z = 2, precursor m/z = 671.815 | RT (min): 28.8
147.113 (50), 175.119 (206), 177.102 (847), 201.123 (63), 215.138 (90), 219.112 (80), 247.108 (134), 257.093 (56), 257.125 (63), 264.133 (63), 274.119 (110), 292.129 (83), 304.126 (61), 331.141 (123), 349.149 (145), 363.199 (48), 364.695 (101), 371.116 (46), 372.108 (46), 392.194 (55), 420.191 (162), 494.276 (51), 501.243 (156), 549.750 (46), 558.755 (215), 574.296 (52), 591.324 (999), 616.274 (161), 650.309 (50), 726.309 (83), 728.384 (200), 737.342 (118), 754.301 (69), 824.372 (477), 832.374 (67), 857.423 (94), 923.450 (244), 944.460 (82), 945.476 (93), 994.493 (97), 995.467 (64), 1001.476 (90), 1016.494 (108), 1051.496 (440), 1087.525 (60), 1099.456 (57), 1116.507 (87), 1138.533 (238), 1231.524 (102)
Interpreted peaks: y1 +R at 175.12, y3 +ST at 363.20, y6 +SEA at 650.31, y7 +S at 737.34, y8 +S at 824.37, y9 +V at 923.45, y10 +A at 994.49, y11 +G at 1051.50, y12 +S at 1138.53, b2 +(+57.02)-FS at 292.13, b3 +G at 349.15, b4 +A at 420.19, b2-H2O at 274.12, b3-H2O at 331.14, b5-H2O at 501.24, a1 at 177.10, a2 at 264.13, a4 at 392.19
Proposed peptide: (+57.02)-FSGAVSSSEASTR (confidence 0.80)
Observed mass: 1341.615 Da

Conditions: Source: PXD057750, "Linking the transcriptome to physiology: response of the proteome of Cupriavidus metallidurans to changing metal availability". Material from Cupriavidus metallidurans CH34 was analysed. Conditions of this sample: medium: Tris-buffered mineral salt medium with sodium gluconate. Peptides were produced with trypsin as the protease. Spectra were acquired by HCD fragmentation; the instrument was Orbitrap Exploris 480.